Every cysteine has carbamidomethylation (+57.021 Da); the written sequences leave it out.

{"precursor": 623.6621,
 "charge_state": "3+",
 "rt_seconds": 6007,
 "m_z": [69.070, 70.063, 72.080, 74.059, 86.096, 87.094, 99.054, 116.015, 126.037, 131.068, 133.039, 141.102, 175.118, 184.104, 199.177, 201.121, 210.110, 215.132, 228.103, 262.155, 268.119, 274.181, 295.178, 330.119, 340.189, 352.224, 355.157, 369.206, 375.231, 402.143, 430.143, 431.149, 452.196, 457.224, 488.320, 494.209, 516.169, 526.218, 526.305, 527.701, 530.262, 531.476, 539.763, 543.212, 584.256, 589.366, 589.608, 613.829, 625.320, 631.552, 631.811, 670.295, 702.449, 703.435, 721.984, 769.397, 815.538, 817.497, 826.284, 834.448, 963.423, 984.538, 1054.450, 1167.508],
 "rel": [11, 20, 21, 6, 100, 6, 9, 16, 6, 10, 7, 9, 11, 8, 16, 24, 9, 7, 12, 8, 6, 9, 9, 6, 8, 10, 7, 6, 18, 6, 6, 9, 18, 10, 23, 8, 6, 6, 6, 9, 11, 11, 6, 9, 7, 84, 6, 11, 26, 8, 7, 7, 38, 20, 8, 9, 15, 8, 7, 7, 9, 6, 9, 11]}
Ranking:
1) EVGPELPDGCLITLISR: 0.99
Modified residues: only the fixed ones; Chemical formula: C81H137N21O27S; Monoisotopic mass: 1867.9713 Da; Precursor mass error: -3.7 ppm; Explained intensity: 50%; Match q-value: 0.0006; From protein: NAD-dependent epimerase/dehydratase family protein (kefC, I3R641); Neutral mass: 1867.964 Da; Stretches of unproven order: E1-L6, P7-C10
Matched peaks:
* 70.063 = imm(P)
* 72.080 = imm(V)
* 74.059 = imm(T)
* 86.096 = imm(L/I)
* 175.118 = y1
* 201.121 = a2
* 262.155 = y2
* 340.189 = internal PEL
* 375.231 = y3
* 488.320 = y4
* 589.366 = y5
* 613.829 = y11-18^2+
* 625.320 = b6
* 702.449 = y6
* 815.538 = y7
* 1054.450 = b10

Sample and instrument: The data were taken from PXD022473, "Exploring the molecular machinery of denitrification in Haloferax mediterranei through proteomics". Species: Haloferax mediterranei ATCC 33500. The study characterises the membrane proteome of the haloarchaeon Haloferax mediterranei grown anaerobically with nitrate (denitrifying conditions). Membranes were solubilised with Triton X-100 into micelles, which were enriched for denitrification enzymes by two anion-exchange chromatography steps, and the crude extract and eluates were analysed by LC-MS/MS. The sample: strain: R-4 (ATCC 33500); material: membrane fraction (detergent micelles); genotype: wild type; treatment: anaerobic with 50 mM nitrate (denitrifying); time: 6 days anaerobic incubation; medium: 20% salt water with 0.5% yeast extract; extract: Triton X-100 solubilised membrane proteins; method: reversed-phase peptide LC, positive ESI QTOF, Auto MS/MS. Proteolytic enzyme: trypsin. Peptides were fragmented with CID.